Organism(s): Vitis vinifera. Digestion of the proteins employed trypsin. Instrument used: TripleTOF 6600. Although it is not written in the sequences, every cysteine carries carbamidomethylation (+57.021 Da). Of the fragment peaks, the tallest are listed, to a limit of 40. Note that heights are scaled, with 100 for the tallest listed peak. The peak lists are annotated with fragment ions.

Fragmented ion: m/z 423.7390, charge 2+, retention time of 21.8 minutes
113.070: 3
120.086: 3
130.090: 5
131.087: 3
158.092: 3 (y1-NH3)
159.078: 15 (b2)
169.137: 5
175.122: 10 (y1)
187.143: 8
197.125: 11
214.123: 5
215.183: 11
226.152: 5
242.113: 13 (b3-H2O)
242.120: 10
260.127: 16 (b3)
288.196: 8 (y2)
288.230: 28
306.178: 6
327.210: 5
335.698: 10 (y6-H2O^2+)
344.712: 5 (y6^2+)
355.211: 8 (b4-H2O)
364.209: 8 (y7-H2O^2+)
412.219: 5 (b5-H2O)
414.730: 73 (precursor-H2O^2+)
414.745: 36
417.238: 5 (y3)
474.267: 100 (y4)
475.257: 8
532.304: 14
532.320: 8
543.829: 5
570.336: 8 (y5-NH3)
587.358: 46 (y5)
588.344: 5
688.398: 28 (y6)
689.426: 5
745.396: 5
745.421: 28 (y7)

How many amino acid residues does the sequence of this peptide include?
Residue count: 8.

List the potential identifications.
TGTLGEIR - 99%

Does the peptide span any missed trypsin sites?
It has none.

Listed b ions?
b2 and b3.

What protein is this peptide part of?
Peroxidase (poxN1_5, A0A438CM14), residues 297 to 304; the same sequence is also encoded elsewhere (other genes: 1).